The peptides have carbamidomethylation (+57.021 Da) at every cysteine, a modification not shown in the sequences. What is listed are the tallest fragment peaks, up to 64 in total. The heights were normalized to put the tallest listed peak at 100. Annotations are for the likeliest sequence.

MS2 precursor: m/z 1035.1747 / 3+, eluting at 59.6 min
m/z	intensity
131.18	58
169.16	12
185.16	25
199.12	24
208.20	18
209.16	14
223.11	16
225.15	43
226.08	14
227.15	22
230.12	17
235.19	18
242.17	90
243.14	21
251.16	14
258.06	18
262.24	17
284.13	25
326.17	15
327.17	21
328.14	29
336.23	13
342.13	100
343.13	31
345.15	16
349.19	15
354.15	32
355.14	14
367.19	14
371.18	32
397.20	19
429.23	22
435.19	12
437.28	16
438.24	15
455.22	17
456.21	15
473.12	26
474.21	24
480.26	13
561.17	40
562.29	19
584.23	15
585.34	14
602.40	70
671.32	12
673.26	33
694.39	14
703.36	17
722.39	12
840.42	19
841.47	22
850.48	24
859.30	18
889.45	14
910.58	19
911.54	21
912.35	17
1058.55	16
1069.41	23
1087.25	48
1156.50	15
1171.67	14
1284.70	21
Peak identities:
ion	m/z
y2 +DK	262.24
y6	703.36
y7 +H	840.42
y8 +A	911.54
y9 +F	1058.55
y10 +L	1171.67
y11 +I	1284.70
y16²⁺	910.58
y20²⁺	1087.25
b2 +LQ	242.17
b3 +E	371.18
b2-NH3	225.15
b3-NH3	354.15
Assignment: LQESPEDMPAGQTPHTVILFAHNDLVDK isolated at M+1, good, 90%
Backbone bonds with an ion: 11 of 27
Protein: DNA replication licensing factor MCM4 (MCM4, P33991)
Protein positions: 354-381
Neutral mass: 3102.502 Da (M+1 peak)
Order taken from the database: L1-Q2, S4-M8, P9-Q12, T13-V17, N23-V26, D27-K28

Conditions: Taxon: Homo sapiens. Conditions of this sample: run type: fraction series; strain: HCCLM3; material: cultured cells; health: hepatocellular carcinoma; medium: DMEM with 10% fetal bovine serum; extract: whole-cell lysate tryptic peptides, high-pH reversed-phase fractionated; fraction: 4. Peptides were produced with trypsin as the protease. MS2 spectra: HCD, acquired on Q Exactive HF. Expect fragment mass errors of up to 0.5 m/z.